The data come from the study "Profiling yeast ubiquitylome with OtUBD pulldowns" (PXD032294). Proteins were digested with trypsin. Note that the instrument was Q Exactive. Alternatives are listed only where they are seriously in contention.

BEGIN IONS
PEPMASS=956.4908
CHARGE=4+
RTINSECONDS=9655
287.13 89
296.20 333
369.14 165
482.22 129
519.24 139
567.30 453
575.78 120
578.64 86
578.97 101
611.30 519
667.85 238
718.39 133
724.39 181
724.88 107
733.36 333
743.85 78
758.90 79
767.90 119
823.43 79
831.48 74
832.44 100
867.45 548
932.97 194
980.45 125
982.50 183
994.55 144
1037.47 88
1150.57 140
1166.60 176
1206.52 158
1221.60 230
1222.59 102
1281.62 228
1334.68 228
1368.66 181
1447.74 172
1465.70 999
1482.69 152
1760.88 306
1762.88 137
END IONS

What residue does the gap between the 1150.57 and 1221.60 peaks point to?
Observed 71.03, residue mass 71.04, matched to alanine (A).

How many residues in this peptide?
Residues: 36.

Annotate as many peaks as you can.
718.39 -> y6 | 831.48 -> y7 | 994.55 -> y8 | 1166.60 -> y10 | 1281.62 -> y11 | 1368.66 -> y12 | 1465.70 -> y13 | 733.36 -> y13 2+ | 832.44 -> y15 2+ | 1760.88 -> y16 | 980.45 -> b9 | 1037.47 -> b10 | 519.24 -> b10 2+ | 1150.57 -> b11 | 575.78 -> b11 2+ | 1221.60 -> b12 | 611.30 -> b12 2+ | 1334.68 -> b13 | 667.85 -> b13 2+ | 724.39 -> b14 2+ | 767.90 -> b15 2+ | 867.45 -> b17 2+ | 578.64 -> b17 3+ | 932.97 -> b18 2+ | 982.50 -> b19 2+ | 758.90 -> b15-H2O 2+ | 823.43 -> b16-NH3 2+ | 287.13 -> internal SQA | 296.20 -> internal VVP | 578.97 -> b17 3+ M+1

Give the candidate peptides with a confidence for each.
AHVYTHEAAGLAILSQAMVVPVVPSN(deam)GDYLTLEDIK [98%]

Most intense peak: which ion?
m/z 1465.70 corresponds to y13, i.e. the last 13 residues (PSNGDYLTLEDIK), charge 1+.

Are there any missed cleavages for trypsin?
Missed sites: 0.

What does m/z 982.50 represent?
The signal at m/z 982.50 is annotated b19 2+: the first 19 residues (AHVYTHEAAGLAILSQAMV), charge 2+.